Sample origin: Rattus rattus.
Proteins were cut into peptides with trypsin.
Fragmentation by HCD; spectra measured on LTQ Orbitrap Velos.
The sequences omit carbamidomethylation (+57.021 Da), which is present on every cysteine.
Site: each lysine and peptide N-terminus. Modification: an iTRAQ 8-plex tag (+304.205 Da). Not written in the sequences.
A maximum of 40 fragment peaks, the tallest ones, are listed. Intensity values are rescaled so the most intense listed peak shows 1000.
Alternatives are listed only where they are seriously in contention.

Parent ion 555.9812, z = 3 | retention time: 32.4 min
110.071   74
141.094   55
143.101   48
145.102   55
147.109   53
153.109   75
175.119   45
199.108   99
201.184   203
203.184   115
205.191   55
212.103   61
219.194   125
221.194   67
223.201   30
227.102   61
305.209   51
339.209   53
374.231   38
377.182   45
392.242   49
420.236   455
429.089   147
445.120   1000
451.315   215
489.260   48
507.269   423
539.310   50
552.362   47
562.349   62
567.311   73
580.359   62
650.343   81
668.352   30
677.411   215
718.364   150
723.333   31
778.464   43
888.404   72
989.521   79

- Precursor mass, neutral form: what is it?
  The neutral mass is 1664.922 Da, from (m/z − 1.00728) × 3.

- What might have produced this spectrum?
  SDPNLSAPEK (near certain)

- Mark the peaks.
  - b2, 507.269
- y1, 451.315
- y3, 677.411
- b4, 718.364
- b7, 989.521
- y2, 580.359
- y2-H2O, 562.349
- y3 2+, 339.209
- whole tag, 305.209
- b1, 392.242
- b2-H2O, 489.260

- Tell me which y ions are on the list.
  y1, y2 and y3.

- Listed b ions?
  b1, b2, b4 and b7.

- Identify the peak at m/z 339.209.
  The peak at m/z 339.209 comes from y3 2+, that is, the last 3 residues (PEK), charge 2+.

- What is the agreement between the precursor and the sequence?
  theoretical_mz=555.9804; error=+1.4 ppm.